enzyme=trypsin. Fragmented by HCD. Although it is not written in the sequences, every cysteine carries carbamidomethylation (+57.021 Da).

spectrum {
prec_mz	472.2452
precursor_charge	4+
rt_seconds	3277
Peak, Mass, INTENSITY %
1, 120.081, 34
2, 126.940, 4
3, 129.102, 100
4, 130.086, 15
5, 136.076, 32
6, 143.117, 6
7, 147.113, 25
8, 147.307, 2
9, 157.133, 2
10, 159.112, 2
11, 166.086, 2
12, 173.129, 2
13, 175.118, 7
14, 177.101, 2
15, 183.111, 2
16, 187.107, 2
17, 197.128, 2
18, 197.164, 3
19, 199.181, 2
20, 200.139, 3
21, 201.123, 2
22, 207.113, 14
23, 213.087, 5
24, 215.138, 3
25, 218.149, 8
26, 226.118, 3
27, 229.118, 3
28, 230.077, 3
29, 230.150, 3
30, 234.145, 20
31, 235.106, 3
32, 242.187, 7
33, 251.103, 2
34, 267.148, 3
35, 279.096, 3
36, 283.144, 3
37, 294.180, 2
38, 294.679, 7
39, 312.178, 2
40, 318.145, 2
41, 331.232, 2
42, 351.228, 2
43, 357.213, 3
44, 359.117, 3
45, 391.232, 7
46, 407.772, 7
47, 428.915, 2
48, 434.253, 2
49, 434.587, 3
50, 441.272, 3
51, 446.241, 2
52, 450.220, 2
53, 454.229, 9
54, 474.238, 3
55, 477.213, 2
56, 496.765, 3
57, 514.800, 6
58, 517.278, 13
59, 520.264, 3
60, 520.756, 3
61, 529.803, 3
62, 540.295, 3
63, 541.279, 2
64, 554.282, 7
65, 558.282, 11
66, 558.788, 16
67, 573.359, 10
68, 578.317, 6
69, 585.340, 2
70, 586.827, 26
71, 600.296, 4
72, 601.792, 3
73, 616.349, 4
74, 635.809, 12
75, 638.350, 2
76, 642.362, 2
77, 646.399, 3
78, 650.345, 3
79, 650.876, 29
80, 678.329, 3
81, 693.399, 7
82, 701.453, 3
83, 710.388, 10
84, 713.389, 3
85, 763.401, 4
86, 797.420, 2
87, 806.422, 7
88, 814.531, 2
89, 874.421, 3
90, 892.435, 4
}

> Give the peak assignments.
129.102: y1-18, 130.086: y1-17, 136.076: Y immonium, 147.113: y1, 166.086: y3-18^2, 183.111: b2-17, 200.139: b2, 234.145: y2, 318.145: int(VM(+15.99)A), 357.213: int(KDI), 446.241: b4, 450.220: y4, 496.765: y9^2, 517.278: b5, 554.282: y10^2, 616.349: b6, 635.809: y11^2, 678.329: y6, 806.422: y7

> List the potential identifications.
AKVM(+15.99)AVYDSVKDITDSK
Certainty: almost certain, 99%

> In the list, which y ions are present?
y1, y2, y4, y6, y7, y9, y10 and y11.

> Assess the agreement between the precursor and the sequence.
The error is +0.7 ppm relative to the theoretical m/z of 472.2448.